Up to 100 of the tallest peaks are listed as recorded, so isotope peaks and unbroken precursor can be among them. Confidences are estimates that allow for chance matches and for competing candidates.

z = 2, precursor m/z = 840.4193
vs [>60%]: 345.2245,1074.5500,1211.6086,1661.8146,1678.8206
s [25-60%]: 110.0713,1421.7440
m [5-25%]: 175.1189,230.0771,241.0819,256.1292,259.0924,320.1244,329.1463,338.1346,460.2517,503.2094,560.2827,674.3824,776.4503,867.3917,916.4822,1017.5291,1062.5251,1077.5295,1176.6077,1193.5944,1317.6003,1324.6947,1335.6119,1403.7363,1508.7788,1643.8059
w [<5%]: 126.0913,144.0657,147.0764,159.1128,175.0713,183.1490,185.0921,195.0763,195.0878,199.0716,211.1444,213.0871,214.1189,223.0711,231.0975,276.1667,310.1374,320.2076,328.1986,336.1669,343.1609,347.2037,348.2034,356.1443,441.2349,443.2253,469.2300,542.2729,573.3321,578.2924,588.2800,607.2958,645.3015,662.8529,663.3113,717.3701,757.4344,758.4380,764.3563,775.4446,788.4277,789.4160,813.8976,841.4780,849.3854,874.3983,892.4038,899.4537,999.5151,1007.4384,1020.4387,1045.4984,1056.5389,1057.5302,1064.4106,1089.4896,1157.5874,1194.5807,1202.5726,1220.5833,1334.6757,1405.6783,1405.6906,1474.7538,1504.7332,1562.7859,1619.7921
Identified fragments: y1 175.12, y2 276.17, y3 347.20, b2 175.07, b5 503.21, b3-H2O 256.13, a2 147.08
Putative peptide: SSVNDIGDDWK[GG]ATR isolated at M+2 [85%]; something else [15%]
Mods: a diglycine remnant of ubiquitin on K11 | Theoretical neutral mass: 1676.7754 Da | Source protein: Avidin (AVD, P02701) | Protein positions: 125-138 | Protein's organism: Gallus gallus | Measured neutral mass: 1678.824 Da (M+2 peak)

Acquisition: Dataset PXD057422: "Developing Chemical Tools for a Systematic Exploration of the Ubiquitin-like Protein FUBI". The sample material stems from Homo sapiens. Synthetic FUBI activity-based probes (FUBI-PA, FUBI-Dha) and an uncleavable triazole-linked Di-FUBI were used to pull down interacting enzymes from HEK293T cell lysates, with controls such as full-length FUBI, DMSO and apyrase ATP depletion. Conditions of this sample: strain: HEK293T; material: cell lysate pulldown; extract: neutravidin affinity pulldown. The peptides result from digestion with trypsin. Data acquired on Orbitrap Exploris 480. The peak lists were processed by MaxQuant, which moves fragments of known charge to their 1+ m/z.